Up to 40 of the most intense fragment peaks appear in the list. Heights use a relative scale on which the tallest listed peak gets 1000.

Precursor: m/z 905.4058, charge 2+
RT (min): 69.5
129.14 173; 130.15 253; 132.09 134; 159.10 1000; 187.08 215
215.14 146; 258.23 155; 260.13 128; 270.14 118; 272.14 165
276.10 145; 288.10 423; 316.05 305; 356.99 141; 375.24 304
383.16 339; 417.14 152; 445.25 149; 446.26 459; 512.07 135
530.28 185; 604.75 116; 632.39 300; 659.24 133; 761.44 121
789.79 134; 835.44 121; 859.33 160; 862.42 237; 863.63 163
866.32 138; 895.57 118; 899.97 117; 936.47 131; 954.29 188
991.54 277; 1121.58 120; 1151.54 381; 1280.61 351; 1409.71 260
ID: LTWEEC(cam)ETEWAVEK (confident)
Calculated mass: 1808.7927 Da; Precursor error: +2.4 ppm; Intensity explained: 62%; Bond coverage: 11 of 13
Ion assignments:
159.10  imm W
446.26  y4
1151.54  y9
1280.61  y10
383.16  b3-H2O
375.24  y3
632.39  y5
991.54  y8
1409.71  y11
130.15  y1-NH3
862.42  y7
187.08  a2
530.28  b4
129.14  y1-H2O
258.23  y2-H2O
215.14  b2
276.10  y2
659.24  b5
761.44  y6

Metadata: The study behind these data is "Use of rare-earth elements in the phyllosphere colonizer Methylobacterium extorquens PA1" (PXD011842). In terms of species, the sample is from Methylorubrum extorquens PA1. Experimental condition: strain: PA1; material: bacterial cells; setting: in planta (Arabidopsis thaliana phyllosphere). Proteolysis: trypsin. Fragmentation was carried out by HCD, with Orbitrap Fusion as the instrument. Fragment masses are of low resolution, good to about 0.5 m/z.